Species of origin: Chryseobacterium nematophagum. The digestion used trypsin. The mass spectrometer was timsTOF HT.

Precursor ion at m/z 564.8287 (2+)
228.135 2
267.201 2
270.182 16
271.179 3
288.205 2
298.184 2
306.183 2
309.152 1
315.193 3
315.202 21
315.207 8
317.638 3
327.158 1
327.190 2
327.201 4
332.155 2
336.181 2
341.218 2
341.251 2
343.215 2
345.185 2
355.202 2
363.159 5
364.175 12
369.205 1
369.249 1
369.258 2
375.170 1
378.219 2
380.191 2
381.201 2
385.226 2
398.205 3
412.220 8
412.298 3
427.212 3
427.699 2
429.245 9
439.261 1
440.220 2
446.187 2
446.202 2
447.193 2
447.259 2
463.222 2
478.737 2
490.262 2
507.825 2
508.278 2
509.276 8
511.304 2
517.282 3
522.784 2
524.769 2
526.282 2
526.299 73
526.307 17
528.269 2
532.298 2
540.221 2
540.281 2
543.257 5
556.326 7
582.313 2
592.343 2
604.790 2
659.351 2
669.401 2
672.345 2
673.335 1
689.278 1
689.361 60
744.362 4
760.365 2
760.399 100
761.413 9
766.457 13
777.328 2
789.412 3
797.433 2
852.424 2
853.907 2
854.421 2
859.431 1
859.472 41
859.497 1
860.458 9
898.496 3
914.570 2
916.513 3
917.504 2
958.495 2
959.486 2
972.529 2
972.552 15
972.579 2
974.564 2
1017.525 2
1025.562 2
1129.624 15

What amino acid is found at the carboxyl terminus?
K (lysine).

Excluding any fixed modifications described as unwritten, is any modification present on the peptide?
None to report.

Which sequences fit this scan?
GVLVAYPNPAK (99%)

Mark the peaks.
315.202 is y3; 429.245 is y4; 526.299 is y5; 689.361 is y6; 345.185 is y6^2+; 760.399 is y7; 859.472 is y8; 972.552 is y9; 270.182 is b3; 369.249 is b4; 412.220 is y4-NH3; 509.276 is y5-NH3; 672.345 is y6-NH3; 380.191 is PNPA internal; 446.202 is AYPN internal; 447.259 is LVAY internal

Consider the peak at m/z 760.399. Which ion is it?
m/z 760.399: y7, the last 7 residues (AYPNPAK), charge 1+.

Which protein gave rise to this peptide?
T9SS C-terminal target domain-containing protein (D1632_06785, A0A3M7LBB1), residues 38 to 48 (shared; other genes: 1).

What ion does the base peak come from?
m/z 760.399 is due to y7, that is, the last 7 residues (AYPNPAK), charge 1+.

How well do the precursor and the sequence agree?
The calculated m/z is 564.8242, so the error is +7.9 ppm.